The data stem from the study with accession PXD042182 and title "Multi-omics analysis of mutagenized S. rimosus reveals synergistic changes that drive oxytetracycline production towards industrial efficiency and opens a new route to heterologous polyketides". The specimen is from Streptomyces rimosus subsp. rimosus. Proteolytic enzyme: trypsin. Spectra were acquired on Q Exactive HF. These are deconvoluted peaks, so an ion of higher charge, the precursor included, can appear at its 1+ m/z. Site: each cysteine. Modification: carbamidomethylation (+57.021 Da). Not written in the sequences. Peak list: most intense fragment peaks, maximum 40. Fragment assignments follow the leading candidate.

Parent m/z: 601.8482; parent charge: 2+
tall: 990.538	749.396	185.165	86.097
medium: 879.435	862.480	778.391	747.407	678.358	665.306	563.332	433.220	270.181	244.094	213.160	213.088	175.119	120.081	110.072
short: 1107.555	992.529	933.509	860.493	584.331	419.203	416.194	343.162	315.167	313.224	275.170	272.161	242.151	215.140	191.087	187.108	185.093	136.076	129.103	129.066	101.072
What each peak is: y1 at 175.119, y5 at 563.332, y6 at 678.358, y7 at 749.396, y8 at 862.480, y9 at 933.509, y10 at 990.538, b2 at 213.160, b3 at 270.181, a2 at 185.165, internal-GA-CO at 101.072, internal-GA at 129.066, internal-GAL at 242.151, immonium L/I at 86.097, immonium F at 120.081
Interpretation: LVGALADALGFR
Probability correct: 99%
Mods: none
Elemental formula: C55H91N15O15
Calculated monoisotopic mass: 1201.6819 Da
Cleavages seen: 7 of 11
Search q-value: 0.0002
Observed mass: 1201.682 Da